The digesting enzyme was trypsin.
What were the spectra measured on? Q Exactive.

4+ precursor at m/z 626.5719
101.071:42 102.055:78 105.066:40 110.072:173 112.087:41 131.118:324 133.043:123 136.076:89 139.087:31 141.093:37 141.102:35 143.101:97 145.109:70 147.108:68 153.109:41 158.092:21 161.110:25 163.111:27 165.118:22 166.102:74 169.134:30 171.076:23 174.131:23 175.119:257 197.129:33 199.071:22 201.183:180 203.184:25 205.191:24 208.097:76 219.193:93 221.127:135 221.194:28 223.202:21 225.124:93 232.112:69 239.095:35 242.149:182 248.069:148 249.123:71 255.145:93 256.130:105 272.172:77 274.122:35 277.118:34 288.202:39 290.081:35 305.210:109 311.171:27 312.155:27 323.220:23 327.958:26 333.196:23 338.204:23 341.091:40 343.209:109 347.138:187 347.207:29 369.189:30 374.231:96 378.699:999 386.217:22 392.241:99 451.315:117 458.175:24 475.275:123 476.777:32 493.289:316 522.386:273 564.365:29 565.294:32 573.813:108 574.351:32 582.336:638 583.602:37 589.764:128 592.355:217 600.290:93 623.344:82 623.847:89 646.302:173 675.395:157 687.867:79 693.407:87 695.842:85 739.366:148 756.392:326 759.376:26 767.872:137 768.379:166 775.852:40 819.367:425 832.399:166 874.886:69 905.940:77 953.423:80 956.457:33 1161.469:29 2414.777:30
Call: (itraq8)-STVTFEC(cam)EVGHVRDPVNPR (0.99)
Mods: an iTRAQ 8-plex tag on the N-terminus and carbamidomethylation on C7
Theoretical neutral mass: 2502.2592 Da
Mass error: -0.3 ppm
Matched intensity: 38%
Protein: Putative regulator of complement activation group 2 gene 1 (RCA2.1, A0A3Q9VGD5)
Position in protein: 52-70
Taxon: Ctenopharyngodon idella
Precursor neutral mass: 2502.258 Da
Ion assignments: 175.119 (y1), 272.172 (y2), 386.217 (y3), 582.336 (y5), 476.777 (y8^2+), 573.813 (y10^2+), 623.344 (y11^2+), 687.867 (y12^2+), 767.872 (y13^2+), 832.399 (y14^2+), 905.940 (y15^2+), 956.457 (y16^2+), 392.241 (b1), 493.289 (b2), 592.355 (b3), 693.407 (b4), 158.092 (y1-NH3), 255.145 (y2-NH3), 369.189 (y3-NH3), 565.294 (y10-NH3^2+), 759.376 (y13-NH3^2+), 475.275 (b2-H2O), 574.351 (b3-H2O), 675.395 (b4-H2O), 564.365 (a3), 311.171 (internal PVN), 312.155 (internal DPV), 102.055 (imm(E)), 110.072 (imm(H)), 112.087 (imm(R-NH3)), 133.043 (imm(C(cam))), 305.210 (cleaved tag), 623.847 (y11^2+ iso1), 768.379 (y13^2+ iso1)